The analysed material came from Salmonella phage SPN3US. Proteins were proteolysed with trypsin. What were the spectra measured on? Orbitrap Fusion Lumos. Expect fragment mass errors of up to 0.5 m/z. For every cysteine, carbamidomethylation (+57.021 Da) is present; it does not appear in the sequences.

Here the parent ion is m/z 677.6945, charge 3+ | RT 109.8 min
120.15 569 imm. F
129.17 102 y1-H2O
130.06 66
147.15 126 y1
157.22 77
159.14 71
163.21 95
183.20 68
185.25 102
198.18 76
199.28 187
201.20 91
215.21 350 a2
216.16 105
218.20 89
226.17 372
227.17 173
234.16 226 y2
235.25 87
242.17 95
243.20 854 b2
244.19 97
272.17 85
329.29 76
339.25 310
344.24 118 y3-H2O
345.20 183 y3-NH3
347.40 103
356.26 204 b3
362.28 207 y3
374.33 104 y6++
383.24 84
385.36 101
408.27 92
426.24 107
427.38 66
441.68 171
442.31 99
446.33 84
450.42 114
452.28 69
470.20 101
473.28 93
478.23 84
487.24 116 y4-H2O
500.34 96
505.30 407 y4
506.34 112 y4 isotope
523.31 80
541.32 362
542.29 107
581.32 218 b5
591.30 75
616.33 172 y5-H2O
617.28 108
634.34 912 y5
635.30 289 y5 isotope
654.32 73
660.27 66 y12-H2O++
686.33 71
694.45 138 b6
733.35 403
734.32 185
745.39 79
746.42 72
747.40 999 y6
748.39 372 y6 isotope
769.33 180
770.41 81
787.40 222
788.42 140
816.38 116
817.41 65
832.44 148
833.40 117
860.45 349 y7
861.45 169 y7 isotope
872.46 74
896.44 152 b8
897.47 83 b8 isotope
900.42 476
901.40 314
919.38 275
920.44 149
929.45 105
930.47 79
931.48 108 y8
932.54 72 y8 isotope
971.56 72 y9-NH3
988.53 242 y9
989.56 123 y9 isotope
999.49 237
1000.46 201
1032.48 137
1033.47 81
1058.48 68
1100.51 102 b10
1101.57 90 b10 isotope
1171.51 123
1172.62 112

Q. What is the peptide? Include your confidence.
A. LELPQLSDFGALLEE(me)QSK (85%)

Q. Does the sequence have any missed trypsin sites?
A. None present.

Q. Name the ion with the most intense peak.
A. Assignment for m/z 747.40: y6, i.e. the last 6 residues (LEEQSK), charge 1+.

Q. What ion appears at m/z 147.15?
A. m/z 147.15, ion y1, the last residue (K), charge 1+.